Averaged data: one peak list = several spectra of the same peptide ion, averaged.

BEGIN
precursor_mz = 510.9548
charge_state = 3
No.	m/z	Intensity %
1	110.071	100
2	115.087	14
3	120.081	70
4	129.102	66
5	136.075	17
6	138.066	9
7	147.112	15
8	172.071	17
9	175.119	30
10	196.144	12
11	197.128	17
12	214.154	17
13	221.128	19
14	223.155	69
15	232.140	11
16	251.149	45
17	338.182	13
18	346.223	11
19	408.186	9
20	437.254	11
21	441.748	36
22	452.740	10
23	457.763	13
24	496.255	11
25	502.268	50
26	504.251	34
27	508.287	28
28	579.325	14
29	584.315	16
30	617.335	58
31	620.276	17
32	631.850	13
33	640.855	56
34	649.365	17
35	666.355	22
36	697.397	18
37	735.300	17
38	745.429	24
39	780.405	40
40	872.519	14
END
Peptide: HILGLDHKISNQR
Match confidence: 99%
PTMs: none
Chemical formula: C66H111N23O19
Monoisotopic mass: 1529.8427 Da
Protein match: Stationary-phase-induced ribosome-associated protein (sra, P68191)
Order not shown by the fragments: G4-D6, S10-Q12
Peak annotations: y1 at 175.12, y4 at 504.25, y5 at 617.34, y6 at 745.43, y7^2 at 441.75, y10^2 at 584.32, y11^2 at 640.86, y12^2 at 697.40, b2 at 251.15, b6 at 649.37, b8^2 at 457.76, y11-H2O^2 at 631.85, b3-H2O at 346.22, a2 at 223.16, H immonium at 110.07

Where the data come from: The sample is from Escherichia coli. The peptide ions were fragmented by HCD.